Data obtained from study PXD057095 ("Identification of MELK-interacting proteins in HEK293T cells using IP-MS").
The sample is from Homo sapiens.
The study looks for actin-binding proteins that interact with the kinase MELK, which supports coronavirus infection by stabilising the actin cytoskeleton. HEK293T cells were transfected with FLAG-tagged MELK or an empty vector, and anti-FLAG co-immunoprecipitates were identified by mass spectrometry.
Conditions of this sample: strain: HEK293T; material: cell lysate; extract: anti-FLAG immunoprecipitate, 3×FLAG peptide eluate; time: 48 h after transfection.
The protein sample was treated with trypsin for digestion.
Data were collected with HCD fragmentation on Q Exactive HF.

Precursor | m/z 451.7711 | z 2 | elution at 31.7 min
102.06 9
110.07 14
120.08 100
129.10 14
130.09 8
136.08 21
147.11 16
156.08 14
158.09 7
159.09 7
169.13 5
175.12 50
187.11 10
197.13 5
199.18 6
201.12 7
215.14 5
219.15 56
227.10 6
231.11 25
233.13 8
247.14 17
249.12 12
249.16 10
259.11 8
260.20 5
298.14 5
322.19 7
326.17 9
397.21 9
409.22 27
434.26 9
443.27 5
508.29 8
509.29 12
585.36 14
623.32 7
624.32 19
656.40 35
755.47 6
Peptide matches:
1. FVAPEVLK | 99%
Modified residues: none | Chemical formula: C44H71N9O11 | Mass error: +0.4 ppm | Explained intensity: 50% | Backbone bonds with an ion: 5 of 7 | Termini: one end was not made by the enzyme | Residues whose order the peaks leave open: P4-V6
Fragment annotation:
* 120.08 = F immonium
* 219.15 = a2
* 656.40 = y6
* 247.14 = b2
* 147.11 = y1
* 129.10 = y1-H2O
* 585.36 = y5
* 397.21 = internal VAPE
* 102.06 = E immonium
* 326.17 = internal PEV
* 130.09 = y1-NH3
* 227.10 = internal PE
* 755.47 = y7
* 298.14 = internal APE
* 260.20 = y2